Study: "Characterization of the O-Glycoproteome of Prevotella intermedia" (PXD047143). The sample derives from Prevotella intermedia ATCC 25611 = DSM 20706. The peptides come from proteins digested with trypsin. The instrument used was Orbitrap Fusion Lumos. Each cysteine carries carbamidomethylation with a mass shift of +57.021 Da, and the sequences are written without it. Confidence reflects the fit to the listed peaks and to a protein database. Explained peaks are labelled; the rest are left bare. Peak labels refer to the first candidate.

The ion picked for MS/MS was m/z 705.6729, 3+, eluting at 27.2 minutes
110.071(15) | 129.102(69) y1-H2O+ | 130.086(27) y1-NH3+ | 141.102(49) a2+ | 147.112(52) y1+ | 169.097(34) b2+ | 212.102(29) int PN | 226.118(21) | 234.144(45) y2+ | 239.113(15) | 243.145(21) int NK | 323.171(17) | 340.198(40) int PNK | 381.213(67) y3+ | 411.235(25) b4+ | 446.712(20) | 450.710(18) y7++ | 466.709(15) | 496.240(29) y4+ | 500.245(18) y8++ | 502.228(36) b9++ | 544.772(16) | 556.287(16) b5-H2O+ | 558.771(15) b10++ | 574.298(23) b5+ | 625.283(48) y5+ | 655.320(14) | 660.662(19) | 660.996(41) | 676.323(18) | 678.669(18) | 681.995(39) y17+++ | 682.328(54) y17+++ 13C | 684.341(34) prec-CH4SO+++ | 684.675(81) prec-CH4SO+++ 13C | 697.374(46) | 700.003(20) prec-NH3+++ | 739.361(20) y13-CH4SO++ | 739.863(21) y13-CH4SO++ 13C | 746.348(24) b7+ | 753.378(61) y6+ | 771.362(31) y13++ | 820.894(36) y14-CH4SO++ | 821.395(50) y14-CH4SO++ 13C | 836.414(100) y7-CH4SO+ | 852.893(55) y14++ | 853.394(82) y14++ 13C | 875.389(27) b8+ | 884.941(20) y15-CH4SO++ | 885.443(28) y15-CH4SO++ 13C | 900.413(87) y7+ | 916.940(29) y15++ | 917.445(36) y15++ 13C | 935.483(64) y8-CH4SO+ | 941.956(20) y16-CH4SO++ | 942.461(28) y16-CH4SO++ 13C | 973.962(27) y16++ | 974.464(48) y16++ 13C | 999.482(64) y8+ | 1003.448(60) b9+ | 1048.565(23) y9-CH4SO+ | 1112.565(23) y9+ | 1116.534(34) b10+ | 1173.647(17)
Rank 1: APNKYGDEQLVM(ox)KEDFSK
P(correct): 99%
Modified residues: oxidation on M12 | Calculated mass: 2113.9990 Da | Precursor mass error: -1.0 ppm | Bonds covered: 16 of 17 | Residues whose order the peaks leave open: G6-D7